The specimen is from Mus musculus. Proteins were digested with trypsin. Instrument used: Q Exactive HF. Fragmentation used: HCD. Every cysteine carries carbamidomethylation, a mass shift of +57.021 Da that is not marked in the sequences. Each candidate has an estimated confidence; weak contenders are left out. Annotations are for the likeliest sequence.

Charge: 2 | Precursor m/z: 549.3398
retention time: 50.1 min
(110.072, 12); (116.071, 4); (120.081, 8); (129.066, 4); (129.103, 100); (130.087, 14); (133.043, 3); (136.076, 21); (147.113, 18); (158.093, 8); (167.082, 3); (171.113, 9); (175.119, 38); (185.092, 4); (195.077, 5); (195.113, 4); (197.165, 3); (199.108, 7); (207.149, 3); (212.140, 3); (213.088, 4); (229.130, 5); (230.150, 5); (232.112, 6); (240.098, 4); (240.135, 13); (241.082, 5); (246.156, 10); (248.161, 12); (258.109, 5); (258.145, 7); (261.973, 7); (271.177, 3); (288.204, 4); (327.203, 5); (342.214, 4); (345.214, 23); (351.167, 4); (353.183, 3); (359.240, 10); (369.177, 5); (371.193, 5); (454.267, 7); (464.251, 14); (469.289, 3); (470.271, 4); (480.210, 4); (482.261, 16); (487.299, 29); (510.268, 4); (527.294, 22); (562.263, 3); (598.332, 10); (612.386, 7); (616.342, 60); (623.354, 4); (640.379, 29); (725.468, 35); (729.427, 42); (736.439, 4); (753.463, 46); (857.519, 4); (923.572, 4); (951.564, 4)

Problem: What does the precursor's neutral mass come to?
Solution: 1096.665 Da. Working: subtract the proton mass 1.00728 from the m/z, then multiply by 2.

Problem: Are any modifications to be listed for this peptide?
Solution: No modifications to list.

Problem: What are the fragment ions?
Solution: 129.103 (y1-18); 130.087 (y1-17); 147.113 (y1); 230.150 (y2-18); 248.161 (y2); 327.203 (y3-18); 345.214 (y3); 353.183 (LQE-18 internal); 371.193 (LQE internal); 510.268 (b4-17); 527.294 (b4); 612.386 (a5); 623.354 (b5-17); 640.379 (b5); 725.468 (a6); 736.439 (b6-17); 753.463 (b6); 923.572 (a8); 951.564 (b8)

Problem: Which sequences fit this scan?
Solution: RLQELLPTK, 0.99

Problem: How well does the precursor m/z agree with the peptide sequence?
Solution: Using the theoretical m/z of 549.3375, one obtains an error of +4.2 ppm.

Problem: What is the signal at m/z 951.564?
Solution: The ion b8 gives the peak at m/z 951.564; it corresponds to the first 8 residues (RLQELLPT), charge 1+.